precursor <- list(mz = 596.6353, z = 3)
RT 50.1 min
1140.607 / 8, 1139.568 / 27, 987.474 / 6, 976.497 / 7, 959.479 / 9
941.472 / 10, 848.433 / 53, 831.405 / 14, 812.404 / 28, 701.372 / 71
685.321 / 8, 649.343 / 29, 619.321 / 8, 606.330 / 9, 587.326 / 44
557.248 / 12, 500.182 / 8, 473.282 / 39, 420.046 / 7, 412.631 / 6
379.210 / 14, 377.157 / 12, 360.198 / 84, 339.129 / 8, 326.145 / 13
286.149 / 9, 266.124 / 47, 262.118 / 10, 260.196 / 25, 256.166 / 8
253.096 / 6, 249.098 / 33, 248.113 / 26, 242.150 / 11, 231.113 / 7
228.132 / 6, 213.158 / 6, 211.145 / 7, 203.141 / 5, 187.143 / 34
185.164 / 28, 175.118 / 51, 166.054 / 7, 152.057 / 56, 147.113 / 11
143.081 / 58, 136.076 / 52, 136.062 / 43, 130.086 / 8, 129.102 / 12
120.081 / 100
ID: (carb)-VIQHQYQFNNLGQR
Est. probability: 85%
Mods: carbamylation on the N-terminus; Formula: C78H118N26O23; Share of listed intensity explained: 65%
Peak identities: imm. F = 120.08, imm. Y = 136.08, b1 = 143.08, y1 = 175.12, int(NL) = 228.13, int(IQ) = 242.15, b2 = 256.17, int(FN) = 262.12, int(QH) = 266.12, y2-NH3 = 286.15, y3 = 360.20, int(IQH) = 379.21, y4 = 473.28, int(QHQY) = 557.25, y5 = 587.33, b5 = 649.34, y6 = 701.37, b6 = 812.40, y7-NH3 = 831.41, y7 = 848.43, y8-NH3 = 959.48, y8 = 976.50, y9 = 1139.57

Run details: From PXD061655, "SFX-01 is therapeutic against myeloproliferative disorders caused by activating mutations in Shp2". Organism of origin: Mus musculus. The study tests whether the sulforaphane complex SFX-01 inhibits hyperactive Shp2 in a Ptpn11 D61G mouse model of Noonan syndrome. For phosphoproteomics, CD11b+ myeloid bone marrow cells from wild-type or Ptpn11 D61G heterozygous mice were treated with PBS or 10 µM SFX-01 for 2 h, and their phosphopeptides were profiled. Conditions of this sample: material: CD11b+ myeloid bone marrow cells; genotype: Ptpn11 D61G heterozygous; time: 2 h; medium: serum-free medium; extract: TiO2-enriched phosphopeptides. Proteolysis: trypsin. Acquisition instrument: Q Exactive.